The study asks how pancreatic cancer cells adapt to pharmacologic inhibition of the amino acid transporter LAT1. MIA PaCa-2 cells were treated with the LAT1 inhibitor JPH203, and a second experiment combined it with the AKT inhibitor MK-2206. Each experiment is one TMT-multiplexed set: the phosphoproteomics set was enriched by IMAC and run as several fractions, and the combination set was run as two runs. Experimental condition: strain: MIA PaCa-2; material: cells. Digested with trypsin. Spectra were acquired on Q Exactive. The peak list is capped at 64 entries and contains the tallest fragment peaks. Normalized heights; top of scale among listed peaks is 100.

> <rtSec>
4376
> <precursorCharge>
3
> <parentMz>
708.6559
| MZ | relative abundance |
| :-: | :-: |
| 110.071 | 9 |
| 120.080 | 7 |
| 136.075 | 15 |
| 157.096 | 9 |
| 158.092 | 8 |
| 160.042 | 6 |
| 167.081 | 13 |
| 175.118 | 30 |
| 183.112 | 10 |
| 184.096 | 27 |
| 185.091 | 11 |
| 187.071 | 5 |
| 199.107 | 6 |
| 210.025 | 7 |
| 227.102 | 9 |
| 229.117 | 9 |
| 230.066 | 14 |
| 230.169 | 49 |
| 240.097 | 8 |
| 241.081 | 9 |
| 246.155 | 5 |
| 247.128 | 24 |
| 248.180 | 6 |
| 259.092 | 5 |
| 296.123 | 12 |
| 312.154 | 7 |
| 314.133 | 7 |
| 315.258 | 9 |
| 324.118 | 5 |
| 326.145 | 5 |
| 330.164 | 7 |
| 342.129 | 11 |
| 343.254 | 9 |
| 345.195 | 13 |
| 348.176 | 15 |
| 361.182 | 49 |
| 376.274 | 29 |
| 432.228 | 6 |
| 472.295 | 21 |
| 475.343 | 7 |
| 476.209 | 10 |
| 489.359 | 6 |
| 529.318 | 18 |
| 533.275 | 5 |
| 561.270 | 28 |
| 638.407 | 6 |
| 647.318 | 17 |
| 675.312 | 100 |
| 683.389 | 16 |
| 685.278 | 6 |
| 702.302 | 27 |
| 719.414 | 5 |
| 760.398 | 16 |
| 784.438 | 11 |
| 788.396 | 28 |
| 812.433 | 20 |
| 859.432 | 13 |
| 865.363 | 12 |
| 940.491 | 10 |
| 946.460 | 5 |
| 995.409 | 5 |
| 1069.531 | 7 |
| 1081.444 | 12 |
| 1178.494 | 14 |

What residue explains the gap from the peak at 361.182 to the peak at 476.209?
The distance between the peaks is 115.027, which fits the residue mass of asparagine (N) with deamidation, 115.027.

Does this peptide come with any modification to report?
Yes, modified as follows: a TMT 6/10/11-plex tag on the N-terminus and deamidation on N14.

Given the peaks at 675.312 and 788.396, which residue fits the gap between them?
Observed difference: 113.084. Matching residue: leucine or isoleucine (L/I). Residue mass: 113.084.

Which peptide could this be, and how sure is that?
(+229.16)-DSENLASPSEYPEN(+0.98)GER
How sure: very strong

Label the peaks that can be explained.
m/z 136.075: Y immonium
m/z 157.096: SP-CO internal
m/z 158.092: y1-NH3
m/z 167.081: SP-H2O internal
m/z 175.118: y1
m/z 185.091: SP internal
m/z 187.071: GE internal
m/z 199.107: PE-CO internal
m/z 227.102: PE internal
m/z 230.169: whole tag
m/z 296.123: PSE-H2O internal
m/z 314.133: PSE internal
m/z 324.118: PEN(+0.98)-H2O internal
m/z 342.129: PEN(+0.98) internal
m/z 345.195: b1
m/z 361.182: y3
m/z 432.228: b2
m/z 476.209: y4
m/z 533.275: a3
m/z 561.270: b3
m/z 647.318: a4
m/z 675.312: b4
m/z 685.278: y6-NH3
m/z 702.302: y6
m/z 760.398: a5
m/z 788.396: b5
m/z 859.432: b6
m/z 865.363: y7
m/z 946.460: b7
m/z 1081.444: y9
m/z 1178.494: y10

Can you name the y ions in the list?
y1, y3, y4, y6, y7, y9 and y10.

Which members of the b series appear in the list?
b1, b2, b3, b4, b5, b6 and b7.